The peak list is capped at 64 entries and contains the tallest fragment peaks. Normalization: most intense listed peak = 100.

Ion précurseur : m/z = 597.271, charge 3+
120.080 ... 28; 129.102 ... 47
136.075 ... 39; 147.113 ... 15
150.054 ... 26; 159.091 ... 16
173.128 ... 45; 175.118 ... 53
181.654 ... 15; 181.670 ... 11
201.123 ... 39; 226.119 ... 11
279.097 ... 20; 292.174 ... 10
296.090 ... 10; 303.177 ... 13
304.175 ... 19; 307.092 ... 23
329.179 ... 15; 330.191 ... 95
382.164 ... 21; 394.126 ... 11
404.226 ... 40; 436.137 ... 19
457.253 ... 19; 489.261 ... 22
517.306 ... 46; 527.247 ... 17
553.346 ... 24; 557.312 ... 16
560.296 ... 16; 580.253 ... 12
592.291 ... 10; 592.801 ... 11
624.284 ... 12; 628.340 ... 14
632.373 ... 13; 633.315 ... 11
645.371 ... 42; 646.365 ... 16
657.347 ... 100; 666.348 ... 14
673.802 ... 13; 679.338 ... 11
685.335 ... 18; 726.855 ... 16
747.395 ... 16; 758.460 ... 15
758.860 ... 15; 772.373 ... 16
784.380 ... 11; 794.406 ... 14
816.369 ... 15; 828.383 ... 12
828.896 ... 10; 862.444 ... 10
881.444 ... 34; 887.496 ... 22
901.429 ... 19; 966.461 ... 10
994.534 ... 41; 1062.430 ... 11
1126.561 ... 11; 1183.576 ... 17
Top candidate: ASDM[Oxidation]WGPKEDPAWQR
Conf.: very strong
Theoretical neutral mass: 1788.7890 Da; Intensity explained: 26%; Bonds covered: 12 of 14; From protein: Diacylglycerol acyltransferase/mycolyltransferase Ag85A (fbpA, P9WQP3); Residues: 219-233
Fragment assignments: 657.35 = y5, 175.12 = y1, 489.26 = y3, 901.43 = y7, 685.34 = y11^2+, 1183.58 = y10, 159.09 = immonium W, 772.37 = y6, 726.86 = y12-64^2+, 560.30 = y4, 758.86 = y12^2+, 816.37 = y13^2+, 329.18 = y5^2+, 303.18 = y2, 1126.56 = y9, 592.29 = y10^2+

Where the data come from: The sample was taken from Mycobacterium tuberculosis H37Rv. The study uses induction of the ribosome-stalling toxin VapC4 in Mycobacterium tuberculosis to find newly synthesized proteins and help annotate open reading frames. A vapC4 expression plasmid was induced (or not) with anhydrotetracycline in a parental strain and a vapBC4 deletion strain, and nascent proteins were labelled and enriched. The sample was digested using trypsin. What were the spectra measured on? Orbitrap Eclipse.